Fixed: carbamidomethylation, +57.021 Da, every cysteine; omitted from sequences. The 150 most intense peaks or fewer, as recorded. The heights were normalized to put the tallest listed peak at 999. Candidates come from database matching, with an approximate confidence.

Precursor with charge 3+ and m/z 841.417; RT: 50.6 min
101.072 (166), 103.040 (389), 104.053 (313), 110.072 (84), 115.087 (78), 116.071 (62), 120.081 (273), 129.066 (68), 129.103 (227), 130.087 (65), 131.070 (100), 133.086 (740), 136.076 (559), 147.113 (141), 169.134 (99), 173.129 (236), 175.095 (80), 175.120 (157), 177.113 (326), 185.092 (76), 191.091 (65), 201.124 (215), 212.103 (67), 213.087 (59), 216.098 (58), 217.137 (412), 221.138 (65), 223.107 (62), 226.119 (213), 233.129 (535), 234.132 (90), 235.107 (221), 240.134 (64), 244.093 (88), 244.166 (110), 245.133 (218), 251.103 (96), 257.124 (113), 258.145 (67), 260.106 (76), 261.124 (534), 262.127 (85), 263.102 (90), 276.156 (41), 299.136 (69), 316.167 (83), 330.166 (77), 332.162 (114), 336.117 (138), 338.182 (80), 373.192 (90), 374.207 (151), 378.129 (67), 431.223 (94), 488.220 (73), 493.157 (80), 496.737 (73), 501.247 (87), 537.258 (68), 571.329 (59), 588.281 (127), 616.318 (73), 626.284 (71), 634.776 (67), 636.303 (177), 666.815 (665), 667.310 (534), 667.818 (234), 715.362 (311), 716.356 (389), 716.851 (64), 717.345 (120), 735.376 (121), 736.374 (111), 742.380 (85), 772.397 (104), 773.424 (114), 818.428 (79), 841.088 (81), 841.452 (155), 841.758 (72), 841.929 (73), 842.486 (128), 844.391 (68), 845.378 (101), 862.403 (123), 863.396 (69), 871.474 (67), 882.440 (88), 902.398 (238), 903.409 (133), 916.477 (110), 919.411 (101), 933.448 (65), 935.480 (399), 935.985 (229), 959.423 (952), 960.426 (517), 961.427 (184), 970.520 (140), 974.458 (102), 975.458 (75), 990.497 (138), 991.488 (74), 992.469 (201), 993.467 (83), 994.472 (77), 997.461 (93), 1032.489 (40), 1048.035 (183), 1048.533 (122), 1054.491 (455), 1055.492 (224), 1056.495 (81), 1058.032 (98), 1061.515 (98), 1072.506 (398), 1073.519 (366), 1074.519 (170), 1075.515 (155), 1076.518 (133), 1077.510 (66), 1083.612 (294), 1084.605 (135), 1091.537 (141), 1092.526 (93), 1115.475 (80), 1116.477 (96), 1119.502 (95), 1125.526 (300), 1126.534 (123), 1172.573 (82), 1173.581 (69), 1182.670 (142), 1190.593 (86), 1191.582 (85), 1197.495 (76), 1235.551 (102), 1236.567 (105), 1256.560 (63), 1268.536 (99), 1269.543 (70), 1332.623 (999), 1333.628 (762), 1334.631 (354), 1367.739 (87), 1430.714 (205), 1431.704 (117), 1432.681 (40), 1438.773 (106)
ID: YSVSSPNSLGVVPYLGGEQSYYR
Reliability: 0.90
PTMs: none | Calculated mass: 2521.2125 Da | Intensity explained: 36% | Cleavages seen: 12 of 22 | Protein: Forkhead box protein C1 (FOXC1, Q12948) | Taxon: Homo sapiens | Order not fixed by the main ion series: Y1-S2, V3-G10, P13-Y14, E18-Q19
Marked peaks:
- immonium Q, 101.072
- immonium Y, 136.076
- y1, 175.120
- a2, 223.107
- int. SLG-H2O, 240.134
- int. GGE, 244.093
- b2, 251.103
- int. SLG, 258.145
- int. SPN, 299.136
- b3-H2O, 332.162
- y2, 338.182
- int. PYL, 374.207
- y3, 501.247
- y4, 588.281
- y11^2, 666.815
- y12^2, 716.356
- y6, 845.378
- y7, 902.398
- y7+i, 903.409
- y8, 959.423
- y8+i, 960.426
- y8+2i, 961.427
- b10-H2O, 974.458
- b10-H2O+i, 975.458
- b10, 992.469
- b10+i, 993.467
- b10+2i, 994.472
- y9-H2O, 1054.491
- y9-H2O+i, 1055.492
- y9-H2O+2i, 1056.495
- y9, 1072.506
- b11, 1091.537
- b12, 1190.593
- y11, 1332.623
- y11+i, 1333.628
- y11+2i, 1334.631

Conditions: Sample species: Homo sapiens. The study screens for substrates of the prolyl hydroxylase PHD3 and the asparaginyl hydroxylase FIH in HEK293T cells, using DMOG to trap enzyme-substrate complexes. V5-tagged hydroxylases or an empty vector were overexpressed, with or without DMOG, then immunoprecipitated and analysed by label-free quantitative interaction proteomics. Conditions of this sample: strain: HEK293T; medium: DMEM with 10% fetal calf serum and 2 mM glutamine; method: Q Exactive, HCD, label-free. The proteins were cleaved with trypsin. The technique used to fragment the peptides was HCD.